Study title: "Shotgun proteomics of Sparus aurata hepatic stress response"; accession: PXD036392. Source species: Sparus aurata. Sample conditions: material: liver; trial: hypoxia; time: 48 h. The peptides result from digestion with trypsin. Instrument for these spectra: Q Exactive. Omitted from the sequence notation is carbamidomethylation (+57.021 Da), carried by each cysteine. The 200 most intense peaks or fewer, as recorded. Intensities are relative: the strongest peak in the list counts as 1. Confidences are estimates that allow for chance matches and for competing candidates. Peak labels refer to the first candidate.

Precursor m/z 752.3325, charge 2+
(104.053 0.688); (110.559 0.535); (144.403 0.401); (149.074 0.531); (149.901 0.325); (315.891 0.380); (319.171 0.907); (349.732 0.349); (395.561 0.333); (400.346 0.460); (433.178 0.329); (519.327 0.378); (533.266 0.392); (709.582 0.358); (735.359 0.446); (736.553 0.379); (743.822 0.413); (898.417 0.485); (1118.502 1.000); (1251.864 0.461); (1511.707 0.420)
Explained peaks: 319.171 -> y3 +GSR, 533.266 -> y5 +VD, 735.359 -> y7 +TT, 898.417 -> y8 +Y, 1118.502 -> y10 +GY, 743.822 -> precursor-NH3(2+)
Sequence: CPQGYYTTVDGSR (90%)
Mods: only the fixed ones
Elemental formula: C63H94N18O23S
Residues the ladder does not order: C1-Q3, G4-Y5, V9-D10, G11-R13